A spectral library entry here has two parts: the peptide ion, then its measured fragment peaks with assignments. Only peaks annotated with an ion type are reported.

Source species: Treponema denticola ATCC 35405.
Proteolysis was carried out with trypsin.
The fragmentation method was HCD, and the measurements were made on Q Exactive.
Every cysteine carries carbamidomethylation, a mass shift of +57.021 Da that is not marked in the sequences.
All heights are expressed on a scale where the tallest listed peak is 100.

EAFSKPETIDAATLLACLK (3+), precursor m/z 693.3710
{889.521, 13} <y8>
{872.409, 11} <b8-H2O>
{818.483, 25} <y7>
{717.435, 24} <y6>
{604.350, 56} <y5>
{556.261, 18} <internal-PETID>
{491.265, 52} <y4>
{420.228, 43} <y3>
{345.158, 26} <internal-LAC>
{328.150, 17} <internal-PET>
{310.140, 12} <internal-PET-H2O>
{260.197, 20} <y2>
{244.129, 20} <internal-AAT>
{226.119, 18} <internal-AAT-H2O>
{201.087, 20} <b2>
{183.077, 15} <b2-H2O>
{173.092, 36} <a2>
{147.113, 29} <y1>
{133.043, 14} <imm C(cam)>
{130.086, 16} <y1-NH3>
{129.102, 100} <y1-H2O>
{120.081, 64} <imm F>
Conf.: highly likely, 90%

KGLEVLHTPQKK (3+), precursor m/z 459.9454
{720.417, 7} <y6-H2O>
{640.402, 9} <b6>
{601.371, 7} <y5>
{527.319, 6} <b5>
{510.296, 6} <b5-NH3>
{500.320, 23} <y4>
{411.224, 6} <b4-NH3>
{399.225, 5} <internal-GLEV>
{385.256, 20} <y3-H2O>
{360.712, 4} <y6-H2O²⁺>
{354.214, 11} <internal-PQK>
{300.155, 14} <internal-GLE>
{275.208, 14} <y2>
{186.123, 5} <b2>
{169.097, 7} <b2-NH3>
{147.113, 29} <y1>
{141.102, 5} <b3-H2O²⁺>
{130.086, 27} <y1-NH3>
{129.102, 100} <y1-H2O>
Conf.: almost certain, 99%

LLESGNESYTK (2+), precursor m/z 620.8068
{1014.438, 22} <y9>
{996.430, 10} <y9-H2O>
{885.396, 23} <y8>
{798.365, 8} <y7>
{741.350, 5} <y6>
{627.306, 6} <y5>
{498.257, 19} <y4>
{411.224, 17} <y3>
{388.147, 6} <internal-ESGN>
{248.161, 16} <y2>
{244.094, 5} <internal-NE>
{243.133, 6} <internal-LE>
{230.152, 5} <y2-H2O>
{227.176, 25} <b2>
{217.083, 5} <internal-ES>
{215.139, 9} <internal-LE-CO>
{199.181, 100} <a2>
{199.072, 5} <internal-ES-H2O>
{189.087, 7} <internal-ES-CO>
{147.113, 33} <y1>
{136.076, 18} <imm Y>
{130.087, 16} <y1-NH3>
{129.102, 74} <y1-H2O>
Conf.: almost certain, 99%

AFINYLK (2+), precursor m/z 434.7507
{650.387, 9} <y5>
{537.304, 9} <y4>
{520.278, 3} <y4-NH3>
{423.261, 7} <y3>
{391.198, 21} <internal-INY>
{375.203, 5} <internal-FIN>
{278.113, 9} <internal-NY>
{277.156, 1} <internal-YL>
{261.160, 3} <internal-FI>
{260.197, 12} <y2>
{250.119, 11} <internal-NY-CO>
{249.160, 4} <internal-YL-CO>
{242.186, 3} <y2-H2O>
{233.165, 8} <internal-FI-CO>
{228.135, 30} <internal-IN>
{219.113, 6} <b2>
{200.139, 2} <internal-IN-CO>
{191.118, 37} <a2>
{147.113, 15} <y1>
{136.076, 12} <imm Y>
{130.086, 10} <y1-NH3>
{129.102, 18} <y1-H2O>
{120.081, 100} <imm F>
Conf.: almost certain, 99%

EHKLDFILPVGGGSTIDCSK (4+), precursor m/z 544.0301
{981.428, 8} <y10>
{883.466, 10} <b7>
{865.459, 10} <b7-H2O>
{752.369, 7} <b6-H2O>
{723.337, 10} <y6>
{622.288, 24} <y5>
{509.203, 48} <y4>
{498.781, 8} <b8²⁺>
{490.280, 8} <b4-H2O>
{442.237, 6} <b7²⁺>
{394.176, 23} <y3>
{377.191, 7} <b3-H2O>
{267.108, 10} <b2>
{254.151, 7} <internal-PVG>
{249.100, 10} <b2-H2O>
{234.145, 14} <y2>
{147.113, 26} <y1>
{133.043, 7} <imm C(cam)>
{130.087, 17} <y1-NH3>
{129.102, 66} <y1-H2O>
{120.081, 100} <imm F>
Conf.: almost certain, 99%